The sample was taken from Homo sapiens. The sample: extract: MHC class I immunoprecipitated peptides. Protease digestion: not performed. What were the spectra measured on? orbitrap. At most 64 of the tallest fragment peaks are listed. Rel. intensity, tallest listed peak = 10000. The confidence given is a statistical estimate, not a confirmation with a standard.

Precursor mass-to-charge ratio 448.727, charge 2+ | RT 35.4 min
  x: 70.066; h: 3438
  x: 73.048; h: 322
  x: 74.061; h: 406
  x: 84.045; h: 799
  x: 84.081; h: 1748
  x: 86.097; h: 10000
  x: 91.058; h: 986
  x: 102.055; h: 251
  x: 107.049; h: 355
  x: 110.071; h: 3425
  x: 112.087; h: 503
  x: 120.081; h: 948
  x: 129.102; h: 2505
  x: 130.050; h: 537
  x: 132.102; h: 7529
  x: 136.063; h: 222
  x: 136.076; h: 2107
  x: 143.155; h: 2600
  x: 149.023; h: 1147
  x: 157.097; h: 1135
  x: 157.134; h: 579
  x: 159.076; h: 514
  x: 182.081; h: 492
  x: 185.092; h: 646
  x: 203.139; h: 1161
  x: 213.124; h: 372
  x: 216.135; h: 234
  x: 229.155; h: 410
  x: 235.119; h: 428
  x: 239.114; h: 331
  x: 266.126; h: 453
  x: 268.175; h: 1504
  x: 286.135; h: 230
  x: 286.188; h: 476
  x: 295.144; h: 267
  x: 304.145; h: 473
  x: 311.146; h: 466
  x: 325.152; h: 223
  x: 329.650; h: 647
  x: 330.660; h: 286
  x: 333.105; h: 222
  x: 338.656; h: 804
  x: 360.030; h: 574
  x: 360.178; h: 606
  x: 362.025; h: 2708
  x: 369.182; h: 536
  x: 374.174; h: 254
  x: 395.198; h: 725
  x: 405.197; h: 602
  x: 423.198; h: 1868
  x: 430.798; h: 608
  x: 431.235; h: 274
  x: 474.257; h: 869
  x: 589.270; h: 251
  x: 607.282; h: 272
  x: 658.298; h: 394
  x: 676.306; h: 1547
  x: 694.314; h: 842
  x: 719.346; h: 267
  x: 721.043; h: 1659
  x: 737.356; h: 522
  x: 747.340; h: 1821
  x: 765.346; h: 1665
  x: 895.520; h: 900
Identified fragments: y1 at 132.10, y2 at 203.14, y5 at 474.26, b2 at 185.09, b4 at 423.20, b6 at 607.28, b6²⁺ at 304.15, b7 at 694.31, b8 at 765.35, b6-H2O at 589.27, b7-H2O at 676.31, b7-H2O²⁺ at 338.66, b8-H2O at 747.34, b8-H2O²⁺ at 374.17, a2 at 157.10, a8 at 737.36, internal SA at 159.08, internal HP at 235.12, internal TH at 239.11, P immonium at 70.07, T immonium at 74.06, L/I immonium at 86.10, H immonium at 110.07
Candidate: SPTHPSSAL
Confidence: very high
Other possibilities: none
Modifications: none
Theoretical neutral mass: 895.4399 Da
Matched intensity: 56%
Neutral mass: 895.439 Da
Order not shown by the fragments: S1-P2, T3-H4, P5-S6